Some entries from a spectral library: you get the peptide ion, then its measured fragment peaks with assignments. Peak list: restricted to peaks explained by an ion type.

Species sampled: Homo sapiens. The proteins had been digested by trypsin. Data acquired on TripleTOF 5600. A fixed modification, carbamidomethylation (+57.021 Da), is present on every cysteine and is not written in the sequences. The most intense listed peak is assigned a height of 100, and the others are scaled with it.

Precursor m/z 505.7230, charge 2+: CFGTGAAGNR
| 850.4009 | 9 | (y9)
| 703.3470 | 100 | (y8)
| 686.3051 | 9 | (y8-NH3)
| 685.3492 | 13 | (y8-H2O)
| 646.3331 | 20 | (y7)
| 545.2733 | 18 | (y6)
| 496.7219 | 13 | (prec-H2O++)
| 488.2549 | 15 | (y5)
| 466.1710 | 6 | (b4)
| 417.2254 | 14 | (y4)
| 365.1256 | 13 | (b3)
| 280.1099 | 61 | (a2)
| 175.1158 | 7 | (y1)
| 133.0406 | 9 | (a1)
| 120.0803 | 7 | (F immonium)
How sure: 99%